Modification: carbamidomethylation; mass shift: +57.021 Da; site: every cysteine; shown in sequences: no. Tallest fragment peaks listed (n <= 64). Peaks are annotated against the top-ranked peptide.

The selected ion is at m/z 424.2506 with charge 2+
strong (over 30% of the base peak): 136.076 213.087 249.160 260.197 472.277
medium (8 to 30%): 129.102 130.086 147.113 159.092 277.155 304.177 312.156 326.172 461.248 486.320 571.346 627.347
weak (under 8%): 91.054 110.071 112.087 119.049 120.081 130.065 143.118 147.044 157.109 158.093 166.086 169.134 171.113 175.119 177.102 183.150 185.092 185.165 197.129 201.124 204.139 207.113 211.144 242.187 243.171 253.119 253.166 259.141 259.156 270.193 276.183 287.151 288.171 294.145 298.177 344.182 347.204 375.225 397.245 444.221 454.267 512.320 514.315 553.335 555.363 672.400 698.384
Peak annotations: 147.113 = y1, 260.197 = y2, 375.225 = y3, 472.277 = y4, 571.346 = y5, 277.155 = b2, 129.102 = y1-H2O, 130.086 = y1-NH3, 242.187 = y2-H2O, 243.171 = y2-NH3, 454.267 = y4-H2O, 553.335 = y5-H2O, 249.160 = a2, 169.134 = internal VP-CO, 185.092 = internal PD-CO, 197.129 = internal VP, 213.087 = internal PD, 312.156 = internal VPD, 326.172 = internal PDL, 136.076 = imm Y
Top hit: YIVPDLK
Confidence: 0.99
Calculated mass: 846.4851 Da | Precursor error: +1.8 ppm | Explained intensity: 68% | Cleavages seen: 5 of 6 | From protein: DNA mismatch repair protein MutS (mutS, Q8RFK2) | Residues: 524-530 | Residues the ladder does not order: Y1-I2

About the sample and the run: Sample species: Fusobacterium nucleatum subsp. nucleatum ATCC 23726. The peptides come from proteins digested with trypsin. Fragmentation by HCD; spectra measured on Orbitrap Fusion.